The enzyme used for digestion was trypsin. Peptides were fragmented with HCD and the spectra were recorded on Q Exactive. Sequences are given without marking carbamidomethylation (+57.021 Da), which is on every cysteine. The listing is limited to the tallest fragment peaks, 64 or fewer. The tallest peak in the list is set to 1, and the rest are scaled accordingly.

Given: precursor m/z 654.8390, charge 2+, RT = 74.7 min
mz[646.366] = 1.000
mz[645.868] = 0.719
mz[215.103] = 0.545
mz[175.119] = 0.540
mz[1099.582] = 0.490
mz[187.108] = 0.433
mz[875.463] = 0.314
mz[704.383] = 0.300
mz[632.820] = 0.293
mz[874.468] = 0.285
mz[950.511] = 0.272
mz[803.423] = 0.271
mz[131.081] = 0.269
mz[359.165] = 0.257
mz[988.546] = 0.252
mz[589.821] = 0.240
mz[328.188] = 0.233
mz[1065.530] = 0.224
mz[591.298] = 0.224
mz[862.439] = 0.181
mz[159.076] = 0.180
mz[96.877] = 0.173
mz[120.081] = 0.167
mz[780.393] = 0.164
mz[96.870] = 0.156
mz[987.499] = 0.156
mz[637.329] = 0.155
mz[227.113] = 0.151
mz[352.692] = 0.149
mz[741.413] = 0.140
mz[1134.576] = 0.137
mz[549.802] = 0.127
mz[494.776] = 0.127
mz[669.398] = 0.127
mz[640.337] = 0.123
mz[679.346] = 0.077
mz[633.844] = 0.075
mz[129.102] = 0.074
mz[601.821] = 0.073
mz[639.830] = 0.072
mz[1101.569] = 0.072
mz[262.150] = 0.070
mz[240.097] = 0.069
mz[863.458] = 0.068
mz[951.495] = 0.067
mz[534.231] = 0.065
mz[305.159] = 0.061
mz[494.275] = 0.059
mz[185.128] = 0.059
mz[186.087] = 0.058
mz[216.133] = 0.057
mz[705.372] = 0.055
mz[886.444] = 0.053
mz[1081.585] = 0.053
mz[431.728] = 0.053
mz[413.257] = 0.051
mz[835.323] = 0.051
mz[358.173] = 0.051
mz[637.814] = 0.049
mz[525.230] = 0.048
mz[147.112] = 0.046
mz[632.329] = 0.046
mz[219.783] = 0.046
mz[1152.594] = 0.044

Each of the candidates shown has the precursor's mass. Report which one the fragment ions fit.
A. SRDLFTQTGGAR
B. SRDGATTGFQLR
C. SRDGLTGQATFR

SRDGLTGQATFR, listed as C.

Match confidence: 99%
Annotated peaks: y1 175.12 | y4 494.28 | y6 679.35 | y7 780.39 | y9 950.51 | y10 1065.53 | b3 359.17 | b9 886.44 | b10 987.50 | b11 1134.58 | y2-NH3 305.16 | y8-H2O 875.46 | b2-NH3 227.11 | internal TGQA 358.17 | imm. F 120.08